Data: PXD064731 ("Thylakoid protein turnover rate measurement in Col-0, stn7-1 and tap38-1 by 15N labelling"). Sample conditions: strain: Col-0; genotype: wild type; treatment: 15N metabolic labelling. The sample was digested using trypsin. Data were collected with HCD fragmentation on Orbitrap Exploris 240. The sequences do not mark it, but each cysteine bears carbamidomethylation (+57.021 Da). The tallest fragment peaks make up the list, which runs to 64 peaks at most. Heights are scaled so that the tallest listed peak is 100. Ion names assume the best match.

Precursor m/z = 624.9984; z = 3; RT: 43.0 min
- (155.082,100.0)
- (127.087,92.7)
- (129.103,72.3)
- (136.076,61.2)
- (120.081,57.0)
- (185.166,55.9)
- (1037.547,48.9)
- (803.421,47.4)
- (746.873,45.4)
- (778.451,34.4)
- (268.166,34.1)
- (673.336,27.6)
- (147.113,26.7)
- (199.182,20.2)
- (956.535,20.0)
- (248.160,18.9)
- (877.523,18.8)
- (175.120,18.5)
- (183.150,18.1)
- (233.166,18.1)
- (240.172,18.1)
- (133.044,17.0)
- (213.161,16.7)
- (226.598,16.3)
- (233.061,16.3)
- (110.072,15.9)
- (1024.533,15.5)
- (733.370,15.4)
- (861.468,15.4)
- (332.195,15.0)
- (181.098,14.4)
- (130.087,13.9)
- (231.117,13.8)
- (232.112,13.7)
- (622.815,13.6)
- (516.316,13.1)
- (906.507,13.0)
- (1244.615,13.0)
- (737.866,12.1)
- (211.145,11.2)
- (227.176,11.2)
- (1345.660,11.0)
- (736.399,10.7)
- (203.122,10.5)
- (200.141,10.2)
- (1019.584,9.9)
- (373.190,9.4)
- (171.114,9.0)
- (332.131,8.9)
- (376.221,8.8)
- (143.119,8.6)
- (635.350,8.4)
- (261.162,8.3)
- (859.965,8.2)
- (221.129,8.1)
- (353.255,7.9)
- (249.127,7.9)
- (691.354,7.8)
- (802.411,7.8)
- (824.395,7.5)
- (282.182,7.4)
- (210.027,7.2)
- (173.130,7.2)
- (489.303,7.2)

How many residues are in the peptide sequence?
The peptide has 16 residues.

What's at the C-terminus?
Lysine, K.

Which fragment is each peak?
* 147.113 = y1
* 248.160 = y2
* 376.221 = y3
* 489.303 = y4
* 733.370 = y6
* 861.468 = y7
* 1024.533 = y8
* 1244.615 = y10
* 622.815 = y10²⁺
* 1345.660 = y11
* 673.336 = y11²⁺
* 746.873 = y12²⁺
* 803.421 = y13²⁺
* 859.965 = y14²⁺
* 155.082 = b2
* 268.166 = b3
* 129.103 = y1-H2O
* 130.087 = y1-NH3
* 737.866 = y12-H2O²⁺
* 127.087 = a2
* 240.172 = a3
* 183.150 = internal PI-CO
* 199.182 = internal II-CO
* 211.145 = internal PI
* 227.176 = internal II
* 233.166 = internal IF-CO
* 261.162 = internal IF
* 120.081 = imm. F
* 136.076 = imm. Y

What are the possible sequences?
GPIIFTGYYKDEIQTK
Assignment confidence: 99%
Alternatives: n/a

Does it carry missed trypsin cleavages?
Yes: after K10 (1 in all).

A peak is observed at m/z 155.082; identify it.
The m/z 155.082 peak is b2, meaning the first 2 residues (GP), charge 1+.

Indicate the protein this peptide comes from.
Long chain acyl-CoA synthetase 6, peroxisomal (LACS6, Q8LPS1), residues 505 to 520.